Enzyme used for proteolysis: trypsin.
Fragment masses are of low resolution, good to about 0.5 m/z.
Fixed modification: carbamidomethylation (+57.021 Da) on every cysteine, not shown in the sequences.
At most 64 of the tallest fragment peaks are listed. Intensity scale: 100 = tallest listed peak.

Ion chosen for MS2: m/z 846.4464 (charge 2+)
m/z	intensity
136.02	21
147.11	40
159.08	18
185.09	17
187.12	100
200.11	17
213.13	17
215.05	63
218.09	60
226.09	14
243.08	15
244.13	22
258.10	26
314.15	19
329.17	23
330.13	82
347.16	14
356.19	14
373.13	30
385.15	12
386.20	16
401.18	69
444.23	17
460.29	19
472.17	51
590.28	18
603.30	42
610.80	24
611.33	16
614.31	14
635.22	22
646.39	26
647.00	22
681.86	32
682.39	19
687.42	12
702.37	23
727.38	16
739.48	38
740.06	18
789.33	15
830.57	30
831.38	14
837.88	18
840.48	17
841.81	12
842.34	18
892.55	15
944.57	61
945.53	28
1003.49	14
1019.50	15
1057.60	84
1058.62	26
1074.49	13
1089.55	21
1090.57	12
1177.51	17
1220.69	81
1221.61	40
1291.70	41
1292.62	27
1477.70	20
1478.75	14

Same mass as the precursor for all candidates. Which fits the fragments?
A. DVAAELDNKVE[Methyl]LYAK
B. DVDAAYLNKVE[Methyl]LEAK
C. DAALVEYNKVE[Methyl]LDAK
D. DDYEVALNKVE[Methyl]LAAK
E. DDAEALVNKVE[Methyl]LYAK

B, namely DVDAAYLNKVE[Methyl]LEAK.

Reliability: highly likely
What each peak is:
* 187.12 = a2
* 1057.60 = y9
* 330.13 = b3
* 1220.69 = y10
* 401.18 = b4
* 215.05 = b2
* 944.57 = y8
* 218.09 = y2
* 472.17 = b5
* 603.30 = y5
* 1291.70 = y11
* 147.11 = y1
* 1221.61 = y10 isotope
* 739.48 = y13++
* 681.86 = y12++
* 373.13 = a4
* 830.57 = y7
* 945.53 = y8 isotope
* 1292.62 = y11 isotope
* 646.39 = y11++
* 1058.62 = y9 isotope
* 610.80 = y10++
* 702.37 = y6
* 329.17 = y3-H2O
* 635.22 = b6
* 136.02 = imm Y
* 1089.55 = b10
* 1477.70 = y13
* 460.29 = y4
* 444.23 = a5
* 200.11 = y2-H2O
* 1478.75 = y13 isotope
* 831.38 = y7 isotope
* 347.16 = y3
* 1090.57 = b10 isotope